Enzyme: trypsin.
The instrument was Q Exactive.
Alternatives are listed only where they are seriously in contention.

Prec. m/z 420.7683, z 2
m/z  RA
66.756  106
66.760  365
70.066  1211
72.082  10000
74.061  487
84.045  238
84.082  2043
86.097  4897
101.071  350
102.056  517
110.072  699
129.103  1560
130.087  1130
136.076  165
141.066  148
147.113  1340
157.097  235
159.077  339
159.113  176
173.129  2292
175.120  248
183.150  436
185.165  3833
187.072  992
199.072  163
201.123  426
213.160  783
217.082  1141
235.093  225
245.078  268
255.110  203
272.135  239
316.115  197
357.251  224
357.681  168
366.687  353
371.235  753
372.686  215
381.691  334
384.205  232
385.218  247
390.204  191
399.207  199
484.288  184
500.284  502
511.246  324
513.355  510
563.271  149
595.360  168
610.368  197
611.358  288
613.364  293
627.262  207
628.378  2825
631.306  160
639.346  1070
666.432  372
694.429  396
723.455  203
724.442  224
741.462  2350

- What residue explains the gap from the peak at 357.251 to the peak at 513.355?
  The spacing comes out at 156.104. That corresponds to arginine (R), residue mass 156.101.

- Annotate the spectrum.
  147.113 y1
357.251 y3
513.355 y4
628.378 y5
741.462 y6
371.235 y6²⁺
213.160 b2
484.288 b4
694.429 b6
129.103 y1-H2O
130.087 y1-NH3
610.368 y5-H2O
611.358 y5-NH3
723.455 y6-H2O
724.442 y6-NH3
185.165 a2
666.432 a6
272.135 int DR
385.218 int LDR
70.066 imm. P
72.082 imm. V
84.082 imm. K-NH3
86.097 imm. L/I

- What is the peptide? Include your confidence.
  VLDRPLK
Match probability: 99%